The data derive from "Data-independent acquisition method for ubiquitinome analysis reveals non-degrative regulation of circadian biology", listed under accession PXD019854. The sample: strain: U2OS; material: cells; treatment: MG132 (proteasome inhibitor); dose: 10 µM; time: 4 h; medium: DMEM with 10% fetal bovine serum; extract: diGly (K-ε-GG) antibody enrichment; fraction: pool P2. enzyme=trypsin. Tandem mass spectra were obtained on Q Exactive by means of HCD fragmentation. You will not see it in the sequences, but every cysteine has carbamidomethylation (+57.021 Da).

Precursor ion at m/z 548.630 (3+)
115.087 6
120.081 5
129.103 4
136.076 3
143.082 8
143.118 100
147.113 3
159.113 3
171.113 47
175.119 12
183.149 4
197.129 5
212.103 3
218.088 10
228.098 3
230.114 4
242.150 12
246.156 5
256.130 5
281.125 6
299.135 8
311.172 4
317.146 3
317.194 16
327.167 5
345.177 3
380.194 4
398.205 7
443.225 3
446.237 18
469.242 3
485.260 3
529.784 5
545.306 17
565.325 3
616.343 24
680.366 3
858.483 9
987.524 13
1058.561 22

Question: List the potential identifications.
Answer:
- AVAASSVAEK[+114.0429]AVEAAR (99%)

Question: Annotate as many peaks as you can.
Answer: 143.118: a2, 171.113: b2, 616.343: y6, 1058.561: y9, 446.237: y4, 545.306: y5, 317.194: y3, 987.524: y8, 175.119: y1, 242.150: b3, 858.483: y7, 143.082: internal AA, 115.087: internal AA-28, 529.784: y9^2, 246.156: y2, 230.114: internal AAS, 469.242: b6-18, 443.225: internal AEK[+114.0429], 485.260: y8-18^2, 317.146: internal AASS, 345.177: internal ASSV, 212.103: internal AAS-18

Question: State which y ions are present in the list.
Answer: y1, y2, y3, y4, y5, y6, y7, y8 and y9.